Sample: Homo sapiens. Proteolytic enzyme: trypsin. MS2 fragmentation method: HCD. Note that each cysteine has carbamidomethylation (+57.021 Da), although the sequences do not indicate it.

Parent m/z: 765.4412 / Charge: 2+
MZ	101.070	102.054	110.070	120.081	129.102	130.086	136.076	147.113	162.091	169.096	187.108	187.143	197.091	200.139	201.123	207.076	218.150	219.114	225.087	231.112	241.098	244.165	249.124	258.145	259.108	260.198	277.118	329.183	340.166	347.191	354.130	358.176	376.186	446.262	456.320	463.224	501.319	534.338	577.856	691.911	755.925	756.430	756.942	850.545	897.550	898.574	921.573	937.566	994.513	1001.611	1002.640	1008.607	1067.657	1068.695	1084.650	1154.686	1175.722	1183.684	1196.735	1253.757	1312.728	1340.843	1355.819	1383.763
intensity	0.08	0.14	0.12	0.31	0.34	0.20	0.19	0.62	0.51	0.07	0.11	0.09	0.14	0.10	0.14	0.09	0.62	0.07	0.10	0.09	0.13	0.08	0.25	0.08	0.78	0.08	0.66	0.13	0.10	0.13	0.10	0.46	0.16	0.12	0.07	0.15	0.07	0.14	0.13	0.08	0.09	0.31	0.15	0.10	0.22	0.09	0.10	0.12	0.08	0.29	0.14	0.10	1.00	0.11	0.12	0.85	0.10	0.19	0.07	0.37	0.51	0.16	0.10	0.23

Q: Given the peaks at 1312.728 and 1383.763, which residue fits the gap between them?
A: The gap comes to 71.035. The residue that fits is alanine (A), residue mass 71.037.

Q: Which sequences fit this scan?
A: [Acetyl]-FSVSPVVRVAVEAK
Conf.: almost certain

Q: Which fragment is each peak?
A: 147.11 y1, 218.15 y2, 347.19 y3, 446.26 y4, 1067.66 y10, 534.34 y10²⁺, 1154.69 y11, 1253.76 y12, 277.12 b2, 376.19 b3, 1183.68 b11, 1312.73 b12, 1383.76 b13, 129.10 y1-H2O, 130.09 y1-NH3, 200.14 y2-H2O, 201.12 y2-NH3, 329.18 y3-H2O, 259.11 b2-H2O, 358.18 b3-H2O, 162.09 a1, 249.12 a2, 756.43 prec-H2O²⁺, 169.10 internal-SV-H2O, 187.11 internal-SV, 102.05 immonium E, 120.08 immonium F

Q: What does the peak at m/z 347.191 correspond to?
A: m/z 347.191 is identified as y3, representing the last 3 residues (EAK), charge 1+.